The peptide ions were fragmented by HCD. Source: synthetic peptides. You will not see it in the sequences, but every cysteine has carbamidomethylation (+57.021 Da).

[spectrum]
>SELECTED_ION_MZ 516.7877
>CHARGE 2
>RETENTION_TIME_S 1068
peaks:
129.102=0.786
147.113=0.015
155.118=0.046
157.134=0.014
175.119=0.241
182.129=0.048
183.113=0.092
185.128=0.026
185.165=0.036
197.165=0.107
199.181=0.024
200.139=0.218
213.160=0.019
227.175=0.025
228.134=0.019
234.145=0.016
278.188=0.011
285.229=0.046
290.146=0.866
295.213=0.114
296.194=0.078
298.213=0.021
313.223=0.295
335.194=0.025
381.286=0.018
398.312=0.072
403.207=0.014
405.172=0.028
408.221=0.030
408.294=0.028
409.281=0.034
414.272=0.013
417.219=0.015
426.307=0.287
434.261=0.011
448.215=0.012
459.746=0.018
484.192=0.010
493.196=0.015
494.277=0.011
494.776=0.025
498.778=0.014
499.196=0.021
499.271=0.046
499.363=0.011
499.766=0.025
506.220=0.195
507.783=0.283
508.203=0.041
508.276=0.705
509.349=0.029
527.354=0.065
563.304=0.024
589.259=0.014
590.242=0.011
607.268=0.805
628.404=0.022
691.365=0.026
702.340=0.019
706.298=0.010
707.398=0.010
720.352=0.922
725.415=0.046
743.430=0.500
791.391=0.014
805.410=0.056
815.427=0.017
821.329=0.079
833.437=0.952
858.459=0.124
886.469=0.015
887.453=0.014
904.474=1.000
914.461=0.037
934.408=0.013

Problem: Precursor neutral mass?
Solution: Evaluating 2 × (m/z − 1.00728) gives 1031.561 Da.

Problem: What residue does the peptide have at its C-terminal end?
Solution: It is arginine (R).

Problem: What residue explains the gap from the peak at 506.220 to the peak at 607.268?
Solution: A gap of 101.048 fits threonine (T), residue mass 101.048.

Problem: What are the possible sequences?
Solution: KAILTTDDR
Chance of being right: 99%
Lower-ranked matches: none found

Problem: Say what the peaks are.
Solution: 175.119: y1 | 290.146: y2 | 405.172: y3 | 506.220: y4 | 607.268: y5 | 720.352: y6 | 833.437: y7 | 417.219: y7^2 | 904.474: y8 | 200.139: b2 | 313.223: b3 | 426.307: b4 | 527.354: b5 | 628.404: b6 | 743.430: b7 | 858.459: b8 | 589.259: y5-H2O | 590.242: y5-NH3 | 702.340: y6-H2O | 815.427: y7-H2O | 408.221: y7-H2O^2 | 886.469: y8-H2O | 887.453: y8-NH3 | 182.129: b2-H2O | 183.113: b2-NH3 | 295.213: b3-H2O | 296.194: b3-NH3 | 408.294: b4-H2O | 409.281: b4-NH3 | 509.349: b5-H2O | 725.415: b7-H2O | 285.229: a3 | 398.312: a4 | 499.363: a5 | 507.783: precursor-H2O^2 | 508.276: precursor-NH3^2 | 157.134: int AI-CO | 185.128: int AI | 199.181: int IL-CO | 227.175: int IL | 298.213: int AIL
Likely also present: VLDEEGSER (2+), giving 213.160: b2 | 448.215: y4 | 706.298: y6 | 821.329: y7 | 934.408: y8